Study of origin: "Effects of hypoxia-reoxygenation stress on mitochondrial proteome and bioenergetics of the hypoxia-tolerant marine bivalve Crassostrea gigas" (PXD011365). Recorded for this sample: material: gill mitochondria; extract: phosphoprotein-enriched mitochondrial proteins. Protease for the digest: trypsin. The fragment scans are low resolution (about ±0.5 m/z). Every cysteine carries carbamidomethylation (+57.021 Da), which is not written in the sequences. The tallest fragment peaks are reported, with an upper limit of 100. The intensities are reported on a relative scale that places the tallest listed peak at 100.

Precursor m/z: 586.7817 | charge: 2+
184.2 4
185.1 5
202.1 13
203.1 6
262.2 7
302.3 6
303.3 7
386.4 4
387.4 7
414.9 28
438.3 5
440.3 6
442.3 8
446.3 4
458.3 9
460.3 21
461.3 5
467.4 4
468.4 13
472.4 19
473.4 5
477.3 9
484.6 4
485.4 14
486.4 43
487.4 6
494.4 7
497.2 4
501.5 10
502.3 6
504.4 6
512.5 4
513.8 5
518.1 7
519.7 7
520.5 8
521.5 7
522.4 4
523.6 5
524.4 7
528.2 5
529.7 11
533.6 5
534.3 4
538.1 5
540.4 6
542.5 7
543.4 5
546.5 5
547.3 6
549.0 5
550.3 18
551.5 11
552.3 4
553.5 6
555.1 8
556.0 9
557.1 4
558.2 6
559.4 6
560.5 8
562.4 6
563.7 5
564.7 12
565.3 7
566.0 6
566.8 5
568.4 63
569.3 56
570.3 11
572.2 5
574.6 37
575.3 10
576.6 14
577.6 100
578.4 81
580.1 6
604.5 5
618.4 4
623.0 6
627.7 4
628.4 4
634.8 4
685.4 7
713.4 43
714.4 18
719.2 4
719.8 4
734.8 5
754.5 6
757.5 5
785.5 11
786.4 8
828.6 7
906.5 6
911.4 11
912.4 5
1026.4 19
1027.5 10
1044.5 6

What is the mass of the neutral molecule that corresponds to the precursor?
1171.549 Da, where the mass equals 2 times (m/z − 1.00728).

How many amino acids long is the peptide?
9 residues long.

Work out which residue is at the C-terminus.
Lysine (K).

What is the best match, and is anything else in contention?
RTEYYPTDK
Match confidence: confident

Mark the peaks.
262.2 is y2, 387.4 is b3, 442.3 is y4-H2O, 458.3 is y7 2+, 460.3 is y4, 461.3 is y4 iso1, 550.3 is b4, 577.6 is precursor-H2O 2+, 685.4 is a5, 713.4 is b5, 714.4 is b5 iso1, 911.4 is b7, 912.4 is b7 iso1, 1026.4 is b8, 1027.5 is b8 iso1

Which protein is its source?
RNA (guanine-9-)-methyltransferase domain-containing protein 1 (CGI_10001835, K1PLQ2), residues 43 to 51 (shared; other genes: 1).

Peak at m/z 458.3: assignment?
m/z 458.3 is identified as y7 2+, representing the last 7 residues (EYYPTDK), charge 2+.

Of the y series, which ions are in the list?
y2, y4 and y7.

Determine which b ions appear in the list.
b3, b4, b5, b7 and b8.